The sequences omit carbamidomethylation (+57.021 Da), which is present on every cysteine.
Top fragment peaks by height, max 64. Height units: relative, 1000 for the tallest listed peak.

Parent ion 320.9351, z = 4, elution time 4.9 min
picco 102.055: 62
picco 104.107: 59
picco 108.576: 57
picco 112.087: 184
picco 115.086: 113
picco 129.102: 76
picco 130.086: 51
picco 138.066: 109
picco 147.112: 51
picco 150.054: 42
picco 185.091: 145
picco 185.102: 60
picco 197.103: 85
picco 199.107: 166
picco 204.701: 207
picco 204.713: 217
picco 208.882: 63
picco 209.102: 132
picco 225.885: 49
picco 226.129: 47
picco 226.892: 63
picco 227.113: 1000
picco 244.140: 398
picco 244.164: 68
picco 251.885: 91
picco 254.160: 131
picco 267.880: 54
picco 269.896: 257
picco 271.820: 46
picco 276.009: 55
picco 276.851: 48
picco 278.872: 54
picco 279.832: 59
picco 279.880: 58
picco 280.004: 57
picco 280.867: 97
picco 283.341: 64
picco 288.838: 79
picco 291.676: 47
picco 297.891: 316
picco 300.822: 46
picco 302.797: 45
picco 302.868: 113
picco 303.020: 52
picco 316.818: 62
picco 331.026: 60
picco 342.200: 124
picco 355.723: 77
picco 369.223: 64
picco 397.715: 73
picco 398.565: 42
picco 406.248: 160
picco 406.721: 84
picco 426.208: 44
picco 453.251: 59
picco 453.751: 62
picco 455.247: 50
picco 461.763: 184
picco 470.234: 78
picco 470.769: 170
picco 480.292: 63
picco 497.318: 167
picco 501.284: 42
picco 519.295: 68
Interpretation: SRPETGRPRPK, probability 0.99
Mods: none; Explained intensity: 42%; Bond coverage: 8 of 10; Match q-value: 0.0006; Observed mass: 1279.711 Da; Residues the ladder does not order: G6-R7, P8-R9
What each peak is: immonium E (102.055) | immonium R-NH3 (112.087) | y1-H2O (129.102) | y1-NH3 (130.086) | y1 (147.112) | b2-H2O (226.129) | b2-NH3 (227.113) | b2 (244.140) | y2 (244.164) | y6++ (355.723) | y10+++ (398.565) | y7++ (406.248) | y8-H2O++ (461.763) | b4 (470.234) | y8++ (470.769) | y4-NH3 (480.292) | y4 (497.318) | y9++ (519.295)

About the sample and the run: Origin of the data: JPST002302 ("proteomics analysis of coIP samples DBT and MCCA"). The sample derives from Mus musculus. Sample conditions: genotype: wild type; treatment: IgG control pull-down. Cleavage enzyme: trypsin. The instrument was Q Exactive, and the fragmentation method was HCD.